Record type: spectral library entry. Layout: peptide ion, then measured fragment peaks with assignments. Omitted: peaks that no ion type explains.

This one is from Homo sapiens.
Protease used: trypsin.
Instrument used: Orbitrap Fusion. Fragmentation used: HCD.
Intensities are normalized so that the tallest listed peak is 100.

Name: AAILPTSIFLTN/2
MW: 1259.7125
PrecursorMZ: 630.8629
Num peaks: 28
120.0807 24 F immonium
133.0608 75 y(1)
143.0815 10 b(2)
199.1081 11 internal-PT
211.1440 27 internal-LP
215.1389 10 internal-LT
216.0976 12 y(2)-H2O
217.0819 27 y(2)-NH3
233.1651 10 internal-IF-CO
234.1085 71 y(2)
256.1655 100 b(3)
261.1596 14 internal-IF
268.1293 26 internal-PTS-H2O
286.1394 16 internal-PTS
341.2542 7 a(4)
348.1924 11 internal-SIF
362.2079 8 internal-FLT
369.2501 14 b(4)
399.2241 27 internal-LPTS
476.2464 13 y(4)-H2O
546.2925 30 internal-PTSIF
636.3774 9 b(7)-H2O
654.3800 13 b(7)
659.3764 24 internal-PTSIFL
749.4593 8 b(8)-H2O
874.4694 10 y(8)-H2O
892.4737 8 y(8)
914.5378 8 b(9)
ID confidence: 99%

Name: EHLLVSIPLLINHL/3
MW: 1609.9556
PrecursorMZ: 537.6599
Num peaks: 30
183.1492 61 internal-IP-CO
211.1442 40 internal-IP
249.0980 25 b(2)-H2O
251.1507 12 y(2)-H2O
252.1093 21 internal-NH
267.1088 52 b(2)
269.1608 45 y(2)
324.2281 19 internal-IPL
362.1823 27 b(3)-H2O
365.1916 14 y(3)-H2O
366.1762 17 y(3)-NH3
380.1932 100 b(3)
383.2039 47 y(3)
410.2583 28 y(7)^2+
465.2806 10 a(4)
475.2654 17 b(4)-H2O
478.2773 13 y(4)-H2O
479.2617 19 y(4)-NH3
493.2777 52 b(4)
496.2878 37 y(4)
574.3339 9 b(5)-H2O
592.3478 57 b(5)
609.3737 83 y(5)
661.3658 66 b(6)-H2O
679.3770 43 b(6)
688.4144 17 internal-PLLINH
722.4556 39 y(6)
774.4500 31 b(7)-H2O
792.4626 11 b(7)
819.5089 49 y(7)
ID confidence: 99%

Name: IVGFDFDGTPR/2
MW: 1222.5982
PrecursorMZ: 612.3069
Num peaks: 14
120.0809 21 F immonium
175.1184 7 y(1)
185.1649 47 a(2)
213.1599 14 b(2)
255.1448 9 y(2)-NH3
270.1810 7 b(3)
272.1711 4 y(2)
430.2414 28 y(4)
545.2703 7 y(5)
692.3373 29 y(6)
807.3633 29 y(7)
954.4299 7 y(8)
1011.4537 100 y(9)
1110.5173 13 y(10)
ID confidence: 99%